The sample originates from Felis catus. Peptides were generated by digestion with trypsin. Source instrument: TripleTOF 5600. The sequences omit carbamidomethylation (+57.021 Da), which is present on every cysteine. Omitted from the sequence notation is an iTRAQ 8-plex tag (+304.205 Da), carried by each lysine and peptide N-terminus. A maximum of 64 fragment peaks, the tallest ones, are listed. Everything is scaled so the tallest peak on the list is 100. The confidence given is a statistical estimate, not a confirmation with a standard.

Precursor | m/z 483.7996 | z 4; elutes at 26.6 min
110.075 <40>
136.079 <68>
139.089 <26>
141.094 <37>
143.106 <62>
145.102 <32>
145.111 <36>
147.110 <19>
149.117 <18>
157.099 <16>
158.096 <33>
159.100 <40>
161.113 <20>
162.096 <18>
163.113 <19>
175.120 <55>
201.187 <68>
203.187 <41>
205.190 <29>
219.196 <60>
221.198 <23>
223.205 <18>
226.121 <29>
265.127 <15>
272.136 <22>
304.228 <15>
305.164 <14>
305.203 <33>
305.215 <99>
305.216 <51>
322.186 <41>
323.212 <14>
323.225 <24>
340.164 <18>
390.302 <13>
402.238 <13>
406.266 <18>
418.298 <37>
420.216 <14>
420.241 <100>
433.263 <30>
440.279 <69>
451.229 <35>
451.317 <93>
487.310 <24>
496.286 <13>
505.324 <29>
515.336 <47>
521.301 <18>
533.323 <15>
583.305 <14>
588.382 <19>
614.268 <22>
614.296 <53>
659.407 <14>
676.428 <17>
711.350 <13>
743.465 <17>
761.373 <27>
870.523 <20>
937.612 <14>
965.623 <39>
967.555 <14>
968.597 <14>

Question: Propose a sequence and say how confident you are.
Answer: DLKPQNLLINR
Confidence in the match: 99%
Runners-up: -

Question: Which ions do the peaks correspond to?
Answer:
y1+: 175.120
y3+: 402.238
y4+: 515.336
y7+: 870.523
y8+: 967.555
b1+: 420.241
b2+: 533.323
b3+: 965.623
y2-NH3+: 272.136
a2+: 505.324
a3+: 937.612
intact tag: 305.215

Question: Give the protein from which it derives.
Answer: Cell division protein kinase 5 (CDK5, A0ABI7ZXU7), residues 156 to 166.

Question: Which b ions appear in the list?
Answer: b1, b2 and b3.